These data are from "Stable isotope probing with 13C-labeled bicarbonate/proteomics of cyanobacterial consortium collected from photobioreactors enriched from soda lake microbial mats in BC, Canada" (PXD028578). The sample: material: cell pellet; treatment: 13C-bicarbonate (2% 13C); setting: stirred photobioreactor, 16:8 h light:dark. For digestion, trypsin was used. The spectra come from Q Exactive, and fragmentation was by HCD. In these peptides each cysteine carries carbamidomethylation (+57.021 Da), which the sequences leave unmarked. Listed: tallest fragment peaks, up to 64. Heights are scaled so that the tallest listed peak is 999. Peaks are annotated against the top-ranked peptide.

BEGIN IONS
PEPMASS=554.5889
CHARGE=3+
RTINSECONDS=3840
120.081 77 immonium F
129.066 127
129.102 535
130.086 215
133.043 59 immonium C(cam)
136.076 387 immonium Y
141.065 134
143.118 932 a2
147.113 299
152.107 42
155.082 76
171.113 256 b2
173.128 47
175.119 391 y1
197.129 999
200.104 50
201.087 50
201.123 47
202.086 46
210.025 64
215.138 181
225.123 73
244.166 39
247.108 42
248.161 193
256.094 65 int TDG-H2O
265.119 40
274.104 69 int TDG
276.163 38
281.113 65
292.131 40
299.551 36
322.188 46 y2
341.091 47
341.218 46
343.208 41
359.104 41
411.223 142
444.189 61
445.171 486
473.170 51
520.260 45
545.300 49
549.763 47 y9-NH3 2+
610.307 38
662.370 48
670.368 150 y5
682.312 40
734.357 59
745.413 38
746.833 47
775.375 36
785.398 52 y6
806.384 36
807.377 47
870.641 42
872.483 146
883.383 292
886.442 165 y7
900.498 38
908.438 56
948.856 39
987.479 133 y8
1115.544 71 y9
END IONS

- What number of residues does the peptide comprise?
  14 residues in total.

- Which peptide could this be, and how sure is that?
  AVESCQTTDGYKFR [99%]

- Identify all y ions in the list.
  y1, y2, y5, y6, y7, y8 and y9.

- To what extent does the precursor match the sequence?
  Theoretical m/z 554.5911; mass error -4.0 ppm.

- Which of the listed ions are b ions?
  b2.

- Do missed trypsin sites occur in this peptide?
  The peptide has 1, after K12.